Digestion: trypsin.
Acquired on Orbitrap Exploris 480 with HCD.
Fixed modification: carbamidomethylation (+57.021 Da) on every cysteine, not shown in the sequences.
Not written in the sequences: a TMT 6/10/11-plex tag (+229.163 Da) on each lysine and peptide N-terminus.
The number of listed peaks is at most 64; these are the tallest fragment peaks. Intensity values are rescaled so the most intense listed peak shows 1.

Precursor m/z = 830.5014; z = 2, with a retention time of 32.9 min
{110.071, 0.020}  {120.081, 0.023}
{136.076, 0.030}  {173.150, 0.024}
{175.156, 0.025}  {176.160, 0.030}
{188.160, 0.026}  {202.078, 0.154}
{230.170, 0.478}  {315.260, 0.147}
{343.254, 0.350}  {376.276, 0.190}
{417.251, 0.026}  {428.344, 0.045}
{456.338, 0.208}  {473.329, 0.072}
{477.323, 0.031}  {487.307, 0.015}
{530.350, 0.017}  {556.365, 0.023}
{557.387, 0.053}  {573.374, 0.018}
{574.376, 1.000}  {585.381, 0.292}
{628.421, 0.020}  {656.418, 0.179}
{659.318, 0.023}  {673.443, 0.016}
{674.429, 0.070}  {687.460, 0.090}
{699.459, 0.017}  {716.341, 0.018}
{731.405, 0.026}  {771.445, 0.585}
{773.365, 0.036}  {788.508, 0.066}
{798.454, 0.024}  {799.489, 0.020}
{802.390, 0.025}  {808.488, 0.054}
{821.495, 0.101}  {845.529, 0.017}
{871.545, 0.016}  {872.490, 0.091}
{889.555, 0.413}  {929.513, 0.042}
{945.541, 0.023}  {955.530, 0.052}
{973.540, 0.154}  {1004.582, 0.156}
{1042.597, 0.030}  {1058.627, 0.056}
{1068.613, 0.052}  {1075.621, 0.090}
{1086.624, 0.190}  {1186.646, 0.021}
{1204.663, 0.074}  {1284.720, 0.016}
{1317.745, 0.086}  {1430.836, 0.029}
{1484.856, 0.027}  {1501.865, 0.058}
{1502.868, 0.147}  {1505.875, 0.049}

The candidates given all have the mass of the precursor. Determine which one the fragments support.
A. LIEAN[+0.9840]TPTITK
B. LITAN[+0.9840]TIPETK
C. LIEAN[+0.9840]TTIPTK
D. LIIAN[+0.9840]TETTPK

The answer is LIEAN[+0.9840]TTIPTK, option C.

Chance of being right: 0.99
Assigned peaks:
- tag ion, 230.170
- a1, 315.260
- b1, 343.254
- y1, 376.276
- a2, 428.344
- b2, 456.338
- y2, 477.323
- y3-18, 556.365
- a3, 557.387
- y3, 574.376
- b3, 585.381
- a4, 628.421
- b4, 656.418
- y4, 687.460
- b5, 771.445
- y5, 788.508
- prec-18(2+), 821.495
- y6-18, 871.545
- b6, 872.490
- y6, 889.555
- a7, 945.541
- b7-18, 955.530
- b7, 973.540
- y7, 1004.582
- a8, 1058.627
- b8-18, 1068.613
- y8, 1075.621
- b8, 1086.624
- y9-18, 1186.646
- y9, 1204.663
- b10, 1284.720
- y10, 1317.745